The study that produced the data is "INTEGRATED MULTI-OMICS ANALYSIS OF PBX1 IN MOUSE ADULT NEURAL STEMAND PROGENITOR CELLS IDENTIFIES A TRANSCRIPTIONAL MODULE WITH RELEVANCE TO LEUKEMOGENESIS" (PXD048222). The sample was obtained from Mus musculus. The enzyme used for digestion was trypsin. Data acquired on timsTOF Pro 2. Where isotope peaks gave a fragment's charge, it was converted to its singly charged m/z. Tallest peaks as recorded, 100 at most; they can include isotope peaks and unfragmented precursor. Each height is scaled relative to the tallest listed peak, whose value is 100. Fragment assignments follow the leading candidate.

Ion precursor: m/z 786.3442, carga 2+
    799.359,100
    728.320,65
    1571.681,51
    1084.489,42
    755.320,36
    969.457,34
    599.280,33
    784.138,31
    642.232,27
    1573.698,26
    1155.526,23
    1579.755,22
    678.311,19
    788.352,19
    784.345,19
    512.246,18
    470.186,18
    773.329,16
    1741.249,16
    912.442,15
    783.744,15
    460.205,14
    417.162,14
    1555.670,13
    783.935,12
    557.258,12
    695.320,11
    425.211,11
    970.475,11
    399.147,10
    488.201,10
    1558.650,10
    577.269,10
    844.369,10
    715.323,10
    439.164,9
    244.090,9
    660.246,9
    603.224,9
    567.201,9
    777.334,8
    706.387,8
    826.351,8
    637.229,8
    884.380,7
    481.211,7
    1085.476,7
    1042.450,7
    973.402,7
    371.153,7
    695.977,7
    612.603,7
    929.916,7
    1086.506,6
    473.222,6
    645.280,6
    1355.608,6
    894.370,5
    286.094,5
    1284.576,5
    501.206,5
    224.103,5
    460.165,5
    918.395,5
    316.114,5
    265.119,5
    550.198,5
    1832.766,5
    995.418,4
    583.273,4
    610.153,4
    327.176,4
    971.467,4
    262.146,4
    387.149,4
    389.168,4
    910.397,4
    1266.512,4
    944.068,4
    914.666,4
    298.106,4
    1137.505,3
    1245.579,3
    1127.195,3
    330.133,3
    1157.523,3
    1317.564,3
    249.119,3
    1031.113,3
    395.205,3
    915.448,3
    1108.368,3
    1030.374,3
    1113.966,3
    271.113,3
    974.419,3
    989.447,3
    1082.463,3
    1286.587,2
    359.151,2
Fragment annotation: y2 262.146; y3 425.211; y4 512.246; y5 599.280; y6 728.320; y7 799.359; y8 912.442; y9 969.457; y10 1084.489; y11 1155.526; y12 1284.576; y13 1355.608; y13^2 678.311; b4 417.162; b5 488.201; b6 603.224; b7 660.246; b8 773.329; b9 844.369; b10 973.402; y11-H2O 1137.505; b4-H2O 399.147; b5-H2O 470.186; b7-H2O 642.232; b8-H2O 755.320; b9-H2O 826.351; a4 389.168; a5 460.205; p-H2O^2 777.334; p 1571.681; int(ADG) 244.090; int(EAD) 316.114; int(AEAD) 387.149
First choice: ESAEADGLAESSYSR, confident, 99%
Precursor error: -0.5 ppm
Bond coverage: 12 of 14
Protein's organism: Mus musculus
Observed mass: 1570.674 Da